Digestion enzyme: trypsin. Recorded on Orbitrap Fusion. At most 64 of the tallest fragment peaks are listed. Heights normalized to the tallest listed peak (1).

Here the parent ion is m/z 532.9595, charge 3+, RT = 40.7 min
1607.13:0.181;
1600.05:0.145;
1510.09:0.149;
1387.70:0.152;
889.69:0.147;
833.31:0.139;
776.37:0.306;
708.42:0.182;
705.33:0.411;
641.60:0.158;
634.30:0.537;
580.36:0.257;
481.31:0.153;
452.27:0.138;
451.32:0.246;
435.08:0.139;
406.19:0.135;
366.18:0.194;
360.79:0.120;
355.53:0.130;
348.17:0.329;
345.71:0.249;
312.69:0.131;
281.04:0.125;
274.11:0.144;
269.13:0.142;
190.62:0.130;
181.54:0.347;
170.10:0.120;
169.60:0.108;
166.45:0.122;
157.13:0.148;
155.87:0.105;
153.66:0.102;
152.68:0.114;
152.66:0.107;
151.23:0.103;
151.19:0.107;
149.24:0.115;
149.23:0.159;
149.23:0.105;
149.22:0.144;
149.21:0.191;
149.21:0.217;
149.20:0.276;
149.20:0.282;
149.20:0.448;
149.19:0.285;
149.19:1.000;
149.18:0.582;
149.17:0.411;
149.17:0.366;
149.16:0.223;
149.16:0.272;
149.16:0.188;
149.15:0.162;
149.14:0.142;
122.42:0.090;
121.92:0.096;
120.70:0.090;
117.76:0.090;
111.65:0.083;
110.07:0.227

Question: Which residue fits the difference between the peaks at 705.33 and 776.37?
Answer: The interval measures 71.04 and matches alanine (A), residue mass 71.04.

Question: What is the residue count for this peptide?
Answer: 12 residues.

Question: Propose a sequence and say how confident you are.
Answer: HVEPGNAAIQEK[TMTpro], probability 99%

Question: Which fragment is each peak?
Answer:
- 634.30: b_6
- 705.33: b_7
- 348.17: b_3-H2O
- 776.37: b_8
- 580.36: y_2
- 345.71: y_3-H2O^2
- 451.32: y_1
- 110.07: immonium H
- 366.18: b_3
- 708.42: y_3
- 269.13: internal-PGN

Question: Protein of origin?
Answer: Hydroxyacylglutathione hydrolase, mitochondrial (Hagh, Q99KB8), residues 234 to 245.